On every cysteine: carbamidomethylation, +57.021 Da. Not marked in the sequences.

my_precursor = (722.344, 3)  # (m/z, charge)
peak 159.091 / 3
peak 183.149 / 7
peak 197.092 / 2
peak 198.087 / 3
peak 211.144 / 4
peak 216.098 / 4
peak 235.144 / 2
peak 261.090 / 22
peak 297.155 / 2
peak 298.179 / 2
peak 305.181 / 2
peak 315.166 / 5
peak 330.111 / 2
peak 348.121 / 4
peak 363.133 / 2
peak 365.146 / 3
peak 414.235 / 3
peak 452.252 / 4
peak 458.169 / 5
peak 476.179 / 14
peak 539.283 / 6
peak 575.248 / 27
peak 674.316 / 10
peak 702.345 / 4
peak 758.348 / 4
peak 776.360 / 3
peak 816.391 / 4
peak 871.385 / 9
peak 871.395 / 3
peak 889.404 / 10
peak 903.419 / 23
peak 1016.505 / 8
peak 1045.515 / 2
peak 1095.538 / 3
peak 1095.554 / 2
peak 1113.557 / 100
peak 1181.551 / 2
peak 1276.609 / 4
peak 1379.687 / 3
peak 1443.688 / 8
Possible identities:
1. [+42.0106]-AM[+15.9949]SQVVNTYPLSNYSFGTK, 99%
Modifications: acetylation on the N-terminus and oxidation on M2
Chemical formula: C96H145N23O32S
Theoretical neutral mass: 2164.0147 Da
Explained intensity: 87%
Cleavages seen: 14 of 18
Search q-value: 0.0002
Protein match: Pre-mRNA cleavage factor Im 25 kDa subunit 2 (CFIS2, Q8GXS3)
Location: 2-20
Taxon: Arabidopsis thaliana
Order taken from the database: A1-M2, N7-T8, G17-K19
Ions assigned: internal PL-CO = 183.149 | b2-CH4SO = 197.092 | internal SQ-H2O = 198.087 | internal PL = 211.144 | internal SQ = 216.098 | b2 = 261.090 | internal SQV-H2O = 297.155 | y3 = 305.181 | internal SQV = 315.166 | b3-H2O = 330.111 | b3 = 348.121 | internal M[+15.9949]SQ = 363.133 | internal SNY = 365.146 | internal SQVV = 414.235 | y4 = 452.252 | b4-H2O = 458.169 | b4 = 476.179 | y5 = 539.283 | b5 = 575.248 | b6 = 674.316 | y6 = 702.345 | y7 = 816.391 | b8-H2O = 871.395 | b8 = 889.404 | y8 = 903.419 | y9 = 1016.505 | y10-H2O = 1095.554 | y10 = 1113.557 | y11 = 1276.609

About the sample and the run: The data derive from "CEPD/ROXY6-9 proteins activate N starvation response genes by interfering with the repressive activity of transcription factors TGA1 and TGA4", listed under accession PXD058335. Sample: Arabidopsis thaliana. The sample: strain: Col-0; material: root; treatment: biotin 150 µM, 1 h; extract: streptavidin pull-down of biotinylated proteins. Proteolytic enzyme: trypsin. Spectra were acquired on Q Exactive HF. Where isotope peaks gave a fragment's charge, it was converted to its singly charged m/z.